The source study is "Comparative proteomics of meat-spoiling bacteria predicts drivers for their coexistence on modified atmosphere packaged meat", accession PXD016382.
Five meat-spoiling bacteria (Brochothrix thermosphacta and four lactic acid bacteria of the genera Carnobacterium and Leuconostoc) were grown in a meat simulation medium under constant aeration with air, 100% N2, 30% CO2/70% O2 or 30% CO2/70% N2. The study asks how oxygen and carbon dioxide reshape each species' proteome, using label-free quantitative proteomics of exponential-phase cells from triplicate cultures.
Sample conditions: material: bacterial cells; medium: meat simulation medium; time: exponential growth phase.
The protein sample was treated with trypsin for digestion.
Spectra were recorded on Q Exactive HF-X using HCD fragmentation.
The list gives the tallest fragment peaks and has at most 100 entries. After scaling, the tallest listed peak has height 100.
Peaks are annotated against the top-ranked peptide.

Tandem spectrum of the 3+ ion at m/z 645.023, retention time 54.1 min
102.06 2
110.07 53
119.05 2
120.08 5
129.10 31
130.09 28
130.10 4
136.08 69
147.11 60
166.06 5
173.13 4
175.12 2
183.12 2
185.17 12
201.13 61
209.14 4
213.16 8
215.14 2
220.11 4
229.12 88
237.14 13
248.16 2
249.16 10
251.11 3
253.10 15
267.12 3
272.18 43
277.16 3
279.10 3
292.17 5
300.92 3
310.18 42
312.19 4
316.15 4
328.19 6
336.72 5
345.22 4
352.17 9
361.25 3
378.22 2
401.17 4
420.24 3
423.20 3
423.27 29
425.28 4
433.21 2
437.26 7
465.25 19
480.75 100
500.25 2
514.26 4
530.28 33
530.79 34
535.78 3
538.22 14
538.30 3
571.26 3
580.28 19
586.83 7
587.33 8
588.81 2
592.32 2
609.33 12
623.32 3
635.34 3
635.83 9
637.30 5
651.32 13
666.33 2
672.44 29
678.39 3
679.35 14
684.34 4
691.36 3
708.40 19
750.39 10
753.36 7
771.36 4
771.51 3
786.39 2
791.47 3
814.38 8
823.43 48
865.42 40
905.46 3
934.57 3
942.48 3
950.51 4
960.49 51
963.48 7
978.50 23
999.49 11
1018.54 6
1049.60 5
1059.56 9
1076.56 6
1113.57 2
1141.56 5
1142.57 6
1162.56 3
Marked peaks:
  147.11 y1
  248.16 y2
  361.25 y3
  672.44 y6
  336.72 y6++
  771.51 y7
  934.57 y8
  1049.60 y9
  571.26 b6
  684.34 b7
  999.49 b10
  500.25 b10++
  1162.56 b11
  129.10 y1-H2O
  130.09 y1-NH3
  666.33 b7-H2O
  753.36 b8-H2O
  312.19 internal PTL
  316.15 internal SID
  425.28 internal PTLL
  110.07 immonium H
  136.08 immonium Y
ID: STHSGTISIDYVPTLLTK
Assignment confidence: secure
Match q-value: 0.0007
Observed mass: 1932.047 Da
Likely also present: DLVHDVADLYK, 2+, precursor 644.34. Ions: b2 229.12, y2 310.18, b3 328.19, y3 423.27, b4 465.25, b5 580.28, y5 609.33, b6 679.35, y6 708.40, b7 750.39, y7 823.43, b8 865.42, y8 960.49, b9 978.50, y9 1059.56